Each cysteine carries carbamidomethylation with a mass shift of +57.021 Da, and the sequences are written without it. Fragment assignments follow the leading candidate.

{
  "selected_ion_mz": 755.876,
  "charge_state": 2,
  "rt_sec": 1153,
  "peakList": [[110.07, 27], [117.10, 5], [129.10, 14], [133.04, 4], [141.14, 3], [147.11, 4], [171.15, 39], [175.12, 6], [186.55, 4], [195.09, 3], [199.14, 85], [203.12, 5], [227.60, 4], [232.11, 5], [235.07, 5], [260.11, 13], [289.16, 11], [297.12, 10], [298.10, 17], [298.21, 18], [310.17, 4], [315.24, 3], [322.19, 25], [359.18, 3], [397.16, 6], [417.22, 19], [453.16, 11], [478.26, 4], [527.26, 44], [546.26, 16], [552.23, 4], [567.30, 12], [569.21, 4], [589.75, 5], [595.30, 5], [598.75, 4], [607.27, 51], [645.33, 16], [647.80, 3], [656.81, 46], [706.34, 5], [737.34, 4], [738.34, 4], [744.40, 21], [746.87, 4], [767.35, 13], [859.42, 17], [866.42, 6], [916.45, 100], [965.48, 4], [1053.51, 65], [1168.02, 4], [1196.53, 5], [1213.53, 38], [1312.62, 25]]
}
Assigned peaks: y1 +R = 175.12; y3 +GG = 289.16; y4 +Q = 417.22; y5 +E = 546.26; y6 +V = 645.33; y7 +V = 744.40; y8 +D = 859.42; y9 +G = 916.45; y10 +H = 1053.51; y10^2+ = 527.26; y11 +C = 1213.53; y11^2+ = 607.27; y12 +V = 1312.62; y12^2+ = 656.81; y13^2+ +V = 706.34; b2 +VV = 199.14; b3 +V = 298.21; b5 +CH = 595.30; b7 +GD = 767.35; b8 +V = 866.42; b9 +V = 965.48; y11-NH3 = 1196.53; y11-NH3^2+ = 598.75; y12-H2O^2+ = 647.80; a2 = 171.15; a5 = 567.30; p-H2O^2+ = 746.87; int HG = 195.09; int VC-CO = 232.11; int VC = 260.11; int CH = 298.10; int VVC = 359.18; int VCH = 397.16; imm(H) = 110.07; imm(C(cam)) = 133.04
Call: VVVCHGDVVEQGGR (prob. 99%)
Mods: only the fixed ones
Formula: C62H103N21O21S
Share of listed intensity explained: 86%
Backbone bonds with an ion: 12 of 13
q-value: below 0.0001
Organism: Myxococcus xanthus
Order not shown by the fragments: none

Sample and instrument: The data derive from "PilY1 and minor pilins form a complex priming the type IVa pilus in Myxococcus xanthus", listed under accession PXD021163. The origin of the sample is Myxococcus xanthus DK 1622. Recorded for this sample: strain: DK1622 derivative. Peptides were generated by digestion with trypsin. The experiment used Q Exactive as its mass spectrometer.